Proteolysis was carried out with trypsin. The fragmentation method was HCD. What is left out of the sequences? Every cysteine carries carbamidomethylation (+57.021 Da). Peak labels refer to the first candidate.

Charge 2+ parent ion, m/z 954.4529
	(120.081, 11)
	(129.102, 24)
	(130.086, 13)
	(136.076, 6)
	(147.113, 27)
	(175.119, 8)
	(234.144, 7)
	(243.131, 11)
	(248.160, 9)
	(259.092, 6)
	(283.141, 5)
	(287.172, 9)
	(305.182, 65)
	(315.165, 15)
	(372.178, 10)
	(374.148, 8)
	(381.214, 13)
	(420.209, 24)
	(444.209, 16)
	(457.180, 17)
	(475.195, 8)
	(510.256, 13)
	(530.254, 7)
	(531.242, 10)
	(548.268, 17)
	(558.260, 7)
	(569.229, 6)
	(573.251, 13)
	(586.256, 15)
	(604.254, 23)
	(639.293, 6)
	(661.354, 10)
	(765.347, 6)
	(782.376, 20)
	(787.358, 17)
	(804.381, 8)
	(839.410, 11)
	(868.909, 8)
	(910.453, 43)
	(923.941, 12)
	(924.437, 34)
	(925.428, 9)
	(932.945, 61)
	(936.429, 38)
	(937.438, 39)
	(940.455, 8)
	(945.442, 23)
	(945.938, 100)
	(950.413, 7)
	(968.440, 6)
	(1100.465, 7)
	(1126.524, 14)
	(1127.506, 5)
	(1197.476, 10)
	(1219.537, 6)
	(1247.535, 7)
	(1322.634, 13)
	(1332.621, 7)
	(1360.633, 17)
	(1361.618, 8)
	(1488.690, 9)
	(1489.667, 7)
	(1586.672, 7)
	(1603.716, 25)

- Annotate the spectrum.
  120.08 imm. F
129.10 y1-H2O
130.09 y1-NH3
147.11 y1
248.16 y2
287.17 y3-H2O
305.18 y3
420.21 y4
530.25 y5-H2O
531.24 y5-NH3
548.27 y5
558.26 a4
569.23 b4-NH3
586.26 b4
661.35 y6
765.35 b6-NH3
782.38 b6
804.38 y14^2
839.41 b7
868.91 y15^2
940.46 b8
945.44 parent-H2O^2
945.94 parent-NH3^2
968.44 y8
1100.47 b9
1126.52 y10
1247.54 b10
1322.63 y12
1360.63 b11
1488.69 b12
1586.67 b13-NH3
1603.72 b13

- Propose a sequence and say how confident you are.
  [Carbamyl]-QEREPVGTCFLQDGTK
Confidence: 99%

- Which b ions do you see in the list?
  b4, b6, b7, b8, b9, b10, b11, b12 and b13.